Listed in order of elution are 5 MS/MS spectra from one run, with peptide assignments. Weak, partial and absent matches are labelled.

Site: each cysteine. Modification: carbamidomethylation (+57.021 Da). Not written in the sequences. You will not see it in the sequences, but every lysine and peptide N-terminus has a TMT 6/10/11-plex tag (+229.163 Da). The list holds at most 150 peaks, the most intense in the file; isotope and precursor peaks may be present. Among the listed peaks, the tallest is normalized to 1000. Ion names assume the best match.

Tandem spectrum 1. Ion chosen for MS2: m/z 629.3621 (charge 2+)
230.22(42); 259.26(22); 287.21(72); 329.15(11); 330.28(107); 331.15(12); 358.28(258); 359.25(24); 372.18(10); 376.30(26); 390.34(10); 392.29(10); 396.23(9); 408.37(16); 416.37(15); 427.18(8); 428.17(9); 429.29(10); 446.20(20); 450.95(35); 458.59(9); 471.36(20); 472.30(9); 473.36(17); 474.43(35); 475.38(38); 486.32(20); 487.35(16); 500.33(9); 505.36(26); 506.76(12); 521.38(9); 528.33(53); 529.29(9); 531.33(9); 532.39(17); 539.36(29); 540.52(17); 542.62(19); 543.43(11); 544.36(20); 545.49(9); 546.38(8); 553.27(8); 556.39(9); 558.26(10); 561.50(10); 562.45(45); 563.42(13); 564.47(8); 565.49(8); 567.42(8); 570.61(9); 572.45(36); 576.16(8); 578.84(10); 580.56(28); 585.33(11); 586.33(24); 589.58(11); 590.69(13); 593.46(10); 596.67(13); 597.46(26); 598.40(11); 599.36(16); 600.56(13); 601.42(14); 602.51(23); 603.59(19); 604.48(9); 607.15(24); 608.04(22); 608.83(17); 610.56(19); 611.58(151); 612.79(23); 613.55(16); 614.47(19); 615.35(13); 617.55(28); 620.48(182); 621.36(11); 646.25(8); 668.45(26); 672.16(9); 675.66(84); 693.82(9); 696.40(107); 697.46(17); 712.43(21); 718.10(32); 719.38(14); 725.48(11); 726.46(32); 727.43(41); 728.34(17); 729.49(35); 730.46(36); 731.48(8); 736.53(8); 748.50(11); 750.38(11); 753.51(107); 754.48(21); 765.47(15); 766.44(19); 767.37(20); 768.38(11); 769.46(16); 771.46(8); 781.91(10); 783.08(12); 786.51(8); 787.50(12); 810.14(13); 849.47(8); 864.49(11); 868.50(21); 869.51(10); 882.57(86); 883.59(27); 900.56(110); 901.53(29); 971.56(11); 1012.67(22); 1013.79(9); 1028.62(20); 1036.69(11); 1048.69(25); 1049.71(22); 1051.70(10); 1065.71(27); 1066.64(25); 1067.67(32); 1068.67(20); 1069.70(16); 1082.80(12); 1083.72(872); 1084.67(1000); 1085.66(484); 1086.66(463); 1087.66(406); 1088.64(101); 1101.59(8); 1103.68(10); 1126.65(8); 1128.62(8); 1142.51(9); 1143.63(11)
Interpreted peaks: no ion series assigned
Proposed peptide: unassigned

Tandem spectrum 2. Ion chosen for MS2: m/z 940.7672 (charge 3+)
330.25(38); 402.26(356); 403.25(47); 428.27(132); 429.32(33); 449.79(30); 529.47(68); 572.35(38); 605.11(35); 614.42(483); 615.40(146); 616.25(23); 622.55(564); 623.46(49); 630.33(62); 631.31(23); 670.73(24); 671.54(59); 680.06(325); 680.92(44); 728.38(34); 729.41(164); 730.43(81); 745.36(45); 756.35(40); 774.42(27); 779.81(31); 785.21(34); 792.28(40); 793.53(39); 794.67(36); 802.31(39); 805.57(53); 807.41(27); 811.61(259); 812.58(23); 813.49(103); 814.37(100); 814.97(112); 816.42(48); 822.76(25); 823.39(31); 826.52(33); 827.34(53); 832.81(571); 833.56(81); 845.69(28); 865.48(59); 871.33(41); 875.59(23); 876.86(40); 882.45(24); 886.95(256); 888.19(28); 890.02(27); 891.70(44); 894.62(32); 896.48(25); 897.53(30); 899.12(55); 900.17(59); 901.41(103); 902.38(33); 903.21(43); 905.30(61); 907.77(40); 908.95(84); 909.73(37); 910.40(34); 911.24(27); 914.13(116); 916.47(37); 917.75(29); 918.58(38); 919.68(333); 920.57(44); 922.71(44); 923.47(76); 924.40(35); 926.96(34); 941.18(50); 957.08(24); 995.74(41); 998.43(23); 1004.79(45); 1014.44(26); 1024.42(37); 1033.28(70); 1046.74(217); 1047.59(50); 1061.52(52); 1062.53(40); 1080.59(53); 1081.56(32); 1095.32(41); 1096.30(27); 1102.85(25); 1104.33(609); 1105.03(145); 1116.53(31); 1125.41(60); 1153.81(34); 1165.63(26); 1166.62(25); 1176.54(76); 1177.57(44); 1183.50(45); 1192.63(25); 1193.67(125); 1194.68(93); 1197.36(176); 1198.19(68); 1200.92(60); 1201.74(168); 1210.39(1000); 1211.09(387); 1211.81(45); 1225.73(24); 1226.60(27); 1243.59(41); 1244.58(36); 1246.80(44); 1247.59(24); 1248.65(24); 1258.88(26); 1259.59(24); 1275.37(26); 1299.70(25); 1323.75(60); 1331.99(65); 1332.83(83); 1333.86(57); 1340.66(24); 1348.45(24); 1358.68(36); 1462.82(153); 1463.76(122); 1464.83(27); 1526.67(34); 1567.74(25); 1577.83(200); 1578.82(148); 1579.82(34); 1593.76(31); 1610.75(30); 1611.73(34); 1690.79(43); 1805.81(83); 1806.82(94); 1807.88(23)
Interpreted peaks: no ion series assigned
Proposed peptide: unassigned

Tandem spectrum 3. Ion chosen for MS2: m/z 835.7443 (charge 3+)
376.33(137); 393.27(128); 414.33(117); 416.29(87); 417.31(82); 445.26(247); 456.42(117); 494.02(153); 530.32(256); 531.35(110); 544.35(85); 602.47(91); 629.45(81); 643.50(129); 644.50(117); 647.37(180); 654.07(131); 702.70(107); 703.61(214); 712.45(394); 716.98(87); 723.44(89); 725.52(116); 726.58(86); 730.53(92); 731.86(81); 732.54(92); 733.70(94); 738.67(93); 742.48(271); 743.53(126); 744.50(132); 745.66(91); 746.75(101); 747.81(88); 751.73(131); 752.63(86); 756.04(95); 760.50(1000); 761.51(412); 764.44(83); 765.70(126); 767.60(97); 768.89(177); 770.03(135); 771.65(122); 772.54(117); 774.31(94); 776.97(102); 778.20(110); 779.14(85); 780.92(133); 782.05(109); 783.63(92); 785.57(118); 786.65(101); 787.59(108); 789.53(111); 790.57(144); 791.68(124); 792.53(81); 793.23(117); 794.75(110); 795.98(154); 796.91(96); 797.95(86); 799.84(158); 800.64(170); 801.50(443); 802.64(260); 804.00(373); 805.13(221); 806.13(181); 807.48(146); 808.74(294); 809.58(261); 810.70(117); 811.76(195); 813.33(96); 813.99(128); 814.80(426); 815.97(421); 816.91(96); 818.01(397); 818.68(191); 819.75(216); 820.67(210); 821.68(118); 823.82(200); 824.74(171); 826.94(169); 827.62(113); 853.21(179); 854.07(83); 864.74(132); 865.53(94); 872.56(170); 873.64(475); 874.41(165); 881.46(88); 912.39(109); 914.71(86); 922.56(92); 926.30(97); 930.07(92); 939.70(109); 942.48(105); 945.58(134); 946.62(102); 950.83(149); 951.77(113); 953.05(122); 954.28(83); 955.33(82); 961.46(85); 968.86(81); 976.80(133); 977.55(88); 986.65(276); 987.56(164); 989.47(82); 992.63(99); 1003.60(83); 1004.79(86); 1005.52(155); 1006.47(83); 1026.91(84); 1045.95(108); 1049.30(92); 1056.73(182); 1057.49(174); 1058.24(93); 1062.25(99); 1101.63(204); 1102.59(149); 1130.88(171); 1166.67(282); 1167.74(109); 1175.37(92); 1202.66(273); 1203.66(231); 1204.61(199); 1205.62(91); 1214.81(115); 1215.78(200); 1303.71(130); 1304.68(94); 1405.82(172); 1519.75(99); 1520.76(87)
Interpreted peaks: 393.27 -> y3 | 530.32 -> y4 | 744.50 -> y6 | 801.50 -> y7 | 872.56 -> y8 | 1101.63 -> y10 | 1202.66 -> y11 | 873.64 -> y15(2+) | 930.07 -> y16(2+) | 416.29 -> b2 | 647.37 -> b5 | 1303.71 -> b10 | 853.21 -> b14(2+) | 881.46 -> b15(2+) | 742.48 -> b6-H2O | 643.50 -> y5 or b10-H2O(2+) | 986.65 -> y9 or b8 | 1519.75 -> b12 or y13 | 531.35 -> y4 13C | 743.53 -> b6-H2O 13C | 802.64 -> y7 13C | 1102.59 -> y10 13C | 1203.66 -> y11 13C | 1304.68 -> b10 13C
Proposed peptide: ADGSSLPEW[Dioxidation]VTDNAGTLHFAR [likely, 80%]

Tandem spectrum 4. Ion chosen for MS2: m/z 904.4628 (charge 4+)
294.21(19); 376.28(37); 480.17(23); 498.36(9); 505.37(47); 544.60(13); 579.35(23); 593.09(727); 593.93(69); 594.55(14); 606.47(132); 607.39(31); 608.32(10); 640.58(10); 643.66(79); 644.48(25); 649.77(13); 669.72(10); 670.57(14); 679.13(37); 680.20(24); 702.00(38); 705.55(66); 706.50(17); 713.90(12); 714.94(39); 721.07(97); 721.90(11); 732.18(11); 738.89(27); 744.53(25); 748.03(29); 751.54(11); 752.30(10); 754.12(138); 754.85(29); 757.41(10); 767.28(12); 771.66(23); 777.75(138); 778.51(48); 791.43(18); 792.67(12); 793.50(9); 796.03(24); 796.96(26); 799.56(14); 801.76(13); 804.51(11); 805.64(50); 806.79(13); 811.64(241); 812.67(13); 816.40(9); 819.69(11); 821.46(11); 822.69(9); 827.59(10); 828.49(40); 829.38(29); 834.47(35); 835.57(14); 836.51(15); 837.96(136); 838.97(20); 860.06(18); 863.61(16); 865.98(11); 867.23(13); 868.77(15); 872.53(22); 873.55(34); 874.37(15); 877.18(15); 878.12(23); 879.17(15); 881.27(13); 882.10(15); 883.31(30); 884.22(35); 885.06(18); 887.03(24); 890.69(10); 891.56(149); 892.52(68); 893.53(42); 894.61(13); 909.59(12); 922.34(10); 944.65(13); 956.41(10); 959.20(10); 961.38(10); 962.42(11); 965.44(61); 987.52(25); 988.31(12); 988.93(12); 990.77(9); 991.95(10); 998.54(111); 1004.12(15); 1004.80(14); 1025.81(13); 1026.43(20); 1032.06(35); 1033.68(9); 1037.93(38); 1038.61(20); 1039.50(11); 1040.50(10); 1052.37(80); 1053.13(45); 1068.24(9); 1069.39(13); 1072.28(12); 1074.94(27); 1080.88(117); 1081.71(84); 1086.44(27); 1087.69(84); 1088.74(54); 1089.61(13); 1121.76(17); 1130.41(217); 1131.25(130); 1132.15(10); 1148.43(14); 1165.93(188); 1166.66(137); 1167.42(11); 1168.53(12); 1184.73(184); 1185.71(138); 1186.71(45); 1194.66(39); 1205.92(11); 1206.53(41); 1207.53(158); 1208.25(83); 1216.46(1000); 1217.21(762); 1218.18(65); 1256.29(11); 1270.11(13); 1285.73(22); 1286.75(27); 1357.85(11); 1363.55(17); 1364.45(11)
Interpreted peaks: 376.28 -> y1 | 505.37 -> y2 | 606.47 -> y3 | 705.55 -> y4 | 834.47 -> y5 | 1087.69 -> y8 | 1184.73 -> y9 | 593.09 -> y9(2+) | 1285.73 -> y10 | 987.52 -> b16(2+) | 1052.37 -> b17(2+) | 1080.88 -> b18(2+) | 1130.41 -> b19(2+) | 1165.93 -> b20(2+) | 1216.46 -> b21(2+) | 1166.66 -> y9-H2O | 891.56 -> y6 or b6 | 607.39 -> y3 13C | 706.50 -> y4 13C | 835.57 -> y5 13C | 1088.74 -> y8 13C | 1185.71 -> y9 13C
Proposed peptide: SPSW[Trp->Kynurenin]ISASM[Oxidation]TEPLEHAEGVATPPVGEVTEK [unlikely, 35%] / SPSW[Trp->Kynurenin]ISASMTEP[Oxidation]LEHAEGVATPPVGEVTEK [unlikely, 30%] / SP[Oxidation]SW[Trp->Kynurenin]ISASMTEPLEHAEGVATPPVGEVTEK [unlikely, 10%]

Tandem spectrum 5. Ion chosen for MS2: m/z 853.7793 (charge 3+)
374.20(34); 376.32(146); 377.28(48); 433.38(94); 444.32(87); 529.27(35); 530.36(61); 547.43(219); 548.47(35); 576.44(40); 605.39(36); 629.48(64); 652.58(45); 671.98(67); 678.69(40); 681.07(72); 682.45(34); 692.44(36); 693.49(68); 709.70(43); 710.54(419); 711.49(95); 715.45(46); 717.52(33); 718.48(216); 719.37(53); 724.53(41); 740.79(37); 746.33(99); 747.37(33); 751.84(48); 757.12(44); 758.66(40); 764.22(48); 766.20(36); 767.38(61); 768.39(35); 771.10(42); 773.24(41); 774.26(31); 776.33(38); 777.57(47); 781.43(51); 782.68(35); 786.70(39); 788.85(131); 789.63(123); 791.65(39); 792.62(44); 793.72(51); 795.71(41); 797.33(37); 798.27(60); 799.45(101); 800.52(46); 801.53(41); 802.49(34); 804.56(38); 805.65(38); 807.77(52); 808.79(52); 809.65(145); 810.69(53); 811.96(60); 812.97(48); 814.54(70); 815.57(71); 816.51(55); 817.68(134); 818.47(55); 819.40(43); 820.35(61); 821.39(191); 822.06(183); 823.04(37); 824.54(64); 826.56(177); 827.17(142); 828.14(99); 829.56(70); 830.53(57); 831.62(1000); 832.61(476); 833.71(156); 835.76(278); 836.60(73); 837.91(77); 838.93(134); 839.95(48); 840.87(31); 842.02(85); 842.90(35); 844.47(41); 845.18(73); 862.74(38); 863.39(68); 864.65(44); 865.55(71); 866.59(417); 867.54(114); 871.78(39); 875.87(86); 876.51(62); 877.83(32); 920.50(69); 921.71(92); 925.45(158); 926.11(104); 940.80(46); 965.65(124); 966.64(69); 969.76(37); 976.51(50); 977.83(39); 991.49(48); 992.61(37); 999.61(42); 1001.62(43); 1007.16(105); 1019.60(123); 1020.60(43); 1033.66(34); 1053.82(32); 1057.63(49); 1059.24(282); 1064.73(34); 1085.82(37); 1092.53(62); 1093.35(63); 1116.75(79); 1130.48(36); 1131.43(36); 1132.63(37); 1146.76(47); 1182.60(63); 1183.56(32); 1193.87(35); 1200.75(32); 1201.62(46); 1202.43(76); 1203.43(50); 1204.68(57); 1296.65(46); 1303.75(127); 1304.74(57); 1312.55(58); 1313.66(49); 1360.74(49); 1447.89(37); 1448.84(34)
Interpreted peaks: no ion series assigned
Proposed peptide: no reliable match

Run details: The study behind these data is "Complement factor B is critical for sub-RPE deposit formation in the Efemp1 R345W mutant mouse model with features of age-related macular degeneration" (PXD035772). Origin (species): Mus musculus. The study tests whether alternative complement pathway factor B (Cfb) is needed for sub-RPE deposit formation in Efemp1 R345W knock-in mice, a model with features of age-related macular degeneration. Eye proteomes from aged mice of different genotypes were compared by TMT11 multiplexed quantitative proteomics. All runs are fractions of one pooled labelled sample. Proteolysis was carried out with trypsin. Instrument used: Orbitrap Fusion Lumos. Fragmentation used: CID. Fragment tolerance: 0.5 m/z.